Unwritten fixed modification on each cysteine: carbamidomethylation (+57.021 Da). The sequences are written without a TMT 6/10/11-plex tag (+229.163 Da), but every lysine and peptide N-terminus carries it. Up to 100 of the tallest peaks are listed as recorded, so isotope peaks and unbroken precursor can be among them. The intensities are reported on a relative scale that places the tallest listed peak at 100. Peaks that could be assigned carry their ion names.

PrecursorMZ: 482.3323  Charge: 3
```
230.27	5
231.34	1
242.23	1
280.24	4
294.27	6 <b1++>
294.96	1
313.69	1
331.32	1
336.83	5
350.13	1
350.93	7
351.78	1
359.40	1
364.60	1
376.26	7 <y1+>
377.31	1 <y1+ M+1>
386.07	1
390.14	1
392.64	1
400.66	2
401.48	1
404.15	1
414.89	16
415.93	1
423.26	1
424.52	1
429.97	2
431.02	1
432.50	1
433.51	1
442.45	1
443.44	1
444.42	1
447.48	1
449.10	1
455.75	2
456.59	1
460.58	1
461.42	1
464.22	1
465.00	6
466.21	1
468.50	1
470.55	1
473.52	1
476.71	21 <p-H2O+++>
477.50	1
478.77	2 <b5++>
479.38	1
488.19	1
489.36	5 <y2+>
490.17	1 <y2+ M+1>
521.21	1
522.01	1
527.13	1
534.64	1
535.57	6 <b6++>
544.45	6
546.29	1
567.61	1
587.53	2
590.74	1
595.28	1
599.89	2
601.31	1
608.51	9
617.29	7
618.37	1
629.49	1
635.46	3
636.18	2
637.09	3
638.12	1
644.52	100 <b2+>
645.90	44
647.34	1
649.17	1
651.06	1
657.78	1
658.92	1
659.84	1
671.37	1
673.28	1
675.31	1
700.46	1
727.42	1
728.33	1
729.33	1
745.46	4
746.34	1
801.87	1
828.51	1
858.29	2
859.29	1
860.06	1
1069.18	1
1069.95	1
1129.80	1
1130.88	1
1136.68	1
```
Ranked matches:
#1 KGAQIIK | likely, 80%
Observed mass: 1443.975 Da

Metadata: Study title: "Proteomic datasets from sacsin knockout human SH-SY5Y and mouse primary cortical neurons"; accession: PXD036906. The sample under study is from Mus musculus. Enzyme used for proteolysis: trypsin. The technique used to fragment the peptides was CID. Fragment masses are of low resolution, good to about 0.5 m/z.